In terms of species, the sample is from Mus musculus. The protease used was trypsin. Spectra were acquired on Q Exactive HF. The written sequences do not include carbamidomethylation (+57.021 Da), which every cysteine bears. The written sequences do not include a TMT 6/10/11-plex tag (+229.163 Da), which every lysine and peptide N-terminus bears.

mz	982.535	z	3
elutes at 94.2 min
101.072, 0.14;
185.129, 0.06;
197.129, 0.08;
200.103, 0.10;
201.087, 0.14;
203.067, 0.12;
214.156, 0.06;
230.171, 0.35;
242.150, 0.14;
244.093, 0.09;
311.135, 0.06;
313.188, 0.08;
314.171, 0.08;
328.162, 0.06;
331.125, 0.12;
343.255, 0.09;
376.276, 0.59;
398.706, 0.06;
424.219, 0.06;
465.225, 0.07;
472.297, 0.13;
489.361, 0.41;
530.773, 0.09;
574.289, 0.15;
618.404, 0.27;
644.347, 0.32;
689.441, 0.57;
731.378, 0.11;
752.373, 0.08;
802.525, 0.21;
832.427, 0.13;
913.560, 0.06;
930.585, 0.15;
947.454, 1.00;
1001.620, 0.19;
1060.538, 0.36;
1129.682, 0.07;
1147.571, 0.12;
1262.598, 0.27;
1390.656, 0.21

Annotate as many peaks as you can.
* 376.276 = y1 +K
* 489.361 = y2 +L
* 618.404 = y3 +E
* 689.441 = y4 +A
* 802.525 = y5 +I
* 930.585 = y6 +Q
* 1001.620 = y7 +A
* 1129.682 = y8 +Q
* 343.255 = b1 +L
* 472.297 = b2 +E
* 644.347 = b4 +GD
* 731.378 = b5 +S
* 832.427 = b6 +T
* 947.454 = b7 +D
* 1060.538 = b8 +L
* 1147.571 = b9 +S
* 1262.598 = b10 +D
* 1390.656 = b11 +Q
* 913.560 = y6-NH3
* 185.129 = internal IA
* 200.103 = internal QA
* 201.087 = internal AE
* 203.067 = internal DS
* 214.156 = internal QI-CO
* 242.150 = internal QI
* 244.093 = internal DQ
* 313.188 = internal QIA
* 314.171 = internal IAE
* 328.162 = internal QAQ
* 331.125 = internal SDQ
* 101.072 = immonium Q
* 230.171 = cleaved tag

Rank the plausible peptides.
LEGDSTDLSDQIAELQAQIAELK, probability 99%

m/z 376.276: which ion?
It is y1 at m/z 376.276: the last residue (K), charge 1+.

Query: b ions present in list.
b1, b2, b4, b5, b6, b7, b8, b9, b10 and b11.

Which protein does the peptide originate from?
Myosin-9 (Myh9, Q8VDD5), residues 1053 to 1075.

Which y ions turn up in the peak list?
y1, y2, y3, y4, y5, y6, y7 and y8.